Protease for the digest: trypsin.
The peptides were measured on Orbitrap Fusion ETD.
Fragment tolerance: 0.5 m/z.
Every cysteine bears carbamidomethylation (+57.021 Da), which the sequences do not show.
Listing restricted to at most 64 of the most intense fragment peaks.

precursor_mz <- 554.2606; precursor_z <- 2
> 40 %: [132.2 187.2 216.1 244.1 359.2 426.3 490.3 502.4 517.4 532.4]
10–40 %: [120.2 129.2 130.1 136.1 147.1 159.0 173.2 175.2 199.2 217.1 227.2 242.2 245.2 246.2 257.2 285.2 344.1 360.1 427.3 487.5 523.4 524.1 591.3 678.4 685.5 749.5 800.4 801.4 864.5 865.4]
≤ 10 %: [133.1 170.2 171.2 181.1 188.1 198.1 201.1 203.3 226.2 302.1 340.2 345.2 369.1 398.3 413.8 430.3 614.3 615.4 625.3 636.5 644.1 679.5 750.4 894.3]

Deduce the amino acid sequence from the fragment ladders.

For precursor m/z 554.2606 and charge 2+: neutral mass 1106.507 Da.

y-ion ladder, read starting at the C-terminus, from H2O plus a proton (19.018):
y1 147.1: +128.1 = K/Q
y2 246.2: +99.1 = V
y4 490.3: +244.1 = tentatively D + E, or F + P, or L/I + M, or M(+15.99) + P, order unknown
y5 591.3: +101.0 = T
y6 678.4: +87.1 = S
y7 749.5: +71.1 = A
y8 864.5: +115.0 = D
The whole peptide (MH+) lies 243.0 above the last y ion, matching tentatively D + K/Q, or E + N, or G + W, or R + S, order unknown

b-ion series, N-terminus onward, starting at 1.007 (a proton):
b2 244.1: +243.1 = tentatively D + K/Q, or E + N, or G + W, or R + S, order unknown
b3 359.2: +115.1 = D
b4 430.3: +71.1 = A
b5 517.4: +87.1 = S

So far the sequence reads [243.1]DAST[244.1]V(K/Q), with masses in place of the unread parts.

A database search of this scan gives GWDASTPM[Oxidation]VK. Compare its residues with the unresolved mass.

GW accounts for the 243.1 gap (calc. 243.101).
PM[Oxidation] accounts for the 244.1 gap (calc. 244.088).
Its calculated mass is 1106.507 Da, and the precursor gives 1106.507.

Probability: 0.99
Identified fragments:
129.2 → y1-H2O
130.1 → y1-NH3
147.1 → y1
159.0 → immonium W
216.1 → a2
226.2 → b2-H2O
244.1 → b2
246.2 → y2
359.2 → b3
360.1 → b3 13C
430.3 → b4
490.3 → y4
517.4 → b5
591.3 → y5
678.4 → y6
679.5 → y6 13C
749.5 → y7
750.4 → y7 13C
864.5 → y8
865.4 → y8 13C